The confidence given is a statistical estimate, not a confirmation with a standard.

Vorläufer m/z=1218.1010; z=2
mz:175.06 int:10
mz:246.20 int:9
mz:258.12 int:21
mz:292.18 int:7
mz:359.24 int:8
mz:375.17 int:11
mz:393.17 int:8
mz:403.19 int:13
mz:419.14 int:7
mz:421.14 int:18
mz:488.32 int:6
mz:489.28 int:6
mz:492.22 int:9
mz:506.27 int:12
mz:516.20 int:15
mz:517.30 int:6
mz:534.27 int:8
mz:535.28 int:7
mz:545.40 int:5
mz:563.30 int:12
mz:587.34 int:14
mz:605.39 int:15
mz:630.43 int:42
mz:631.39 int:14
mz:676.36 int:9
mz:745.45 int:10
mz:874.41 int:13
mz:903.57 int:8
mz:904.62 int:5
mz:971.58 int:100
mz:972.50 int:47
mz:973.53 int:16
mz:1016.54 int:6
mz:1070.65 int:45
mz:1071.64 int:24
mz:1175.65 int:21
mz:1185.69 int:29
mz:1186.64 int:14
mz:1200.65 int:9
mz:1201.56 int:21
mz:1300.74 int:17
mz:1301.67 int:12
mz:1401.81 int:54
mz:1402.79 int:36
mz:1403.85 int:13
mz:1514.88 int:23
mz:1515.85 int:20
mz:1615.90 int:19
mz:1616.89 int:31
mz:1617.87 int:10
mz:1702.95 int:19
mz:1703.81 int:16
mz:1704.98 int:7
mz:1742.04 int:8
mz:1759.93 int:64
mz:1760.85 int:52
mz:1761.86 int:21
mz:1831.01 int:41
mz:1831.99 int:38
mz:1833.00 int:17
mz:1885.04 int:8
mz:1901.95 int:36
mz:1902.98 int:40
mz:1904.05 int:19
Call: EGAYIAAGSTITDDVPEDSLAIAR
ID confidence: very high
Theoretical neutral mass: 2434.1864 Da
Precursor mass error: +0.4 ppm
Cleavages seen: 19 of 23
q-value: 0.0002
Order not shown by the fragments: E1-A3, S19-A21
Assigned peaks:
175.06 → y1
246.20 → y2
258.12 → b3
359.24 → y3
393.17 → a4
403.19 → b4-H2O
421.14 → b4
506.27 → a5
516.20 → b5-H2O
534.27 → b5
587.34 → b6-H2O
605.39 → b6
630.43 → y6
631.39 → y6 isotope
676.36 → b7
745.45 → y7
874.41 → y8
903.57 → b10-H2O
904.62 → b10-H2O isotope
971.58 → y9
972.50 → y9 isotope
1016.54 → b11-H2O
1070.65 → y10
1071.64 → y10 isotope
1185.69 → y11
1186.64 → y11 isotope
1300.74 → y12
1301.67 → y12 isotope
1401.81 → y13
1402.79 → y13 isotope
1514.88 → y14
1515.85 → y14 isotope
1615.90 → y15
1702.95 → y16
1703.81 → y16 isotope
1742.04 → y17-H2O
1759.93 → y17
1760.85 → y17 isotope
1831.01 → y18
1831.99 → y18 isotope
1885.04 → y19-NH3
1901.95 → y19
1902.98 → y19 isotope

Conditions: The sample: organism: enrichment culture (Acetobacterium wieringae and Comamonas sp.); material: cells; medium: H2/bicarbonate minimal medium; treatment: no isoprene; time: 10 days. Protease: trypsin. Data were collected with HCD fragmentation on Orbitrap Fusion Lumos. Expect fragment mass errors of up to 0.5 m/z.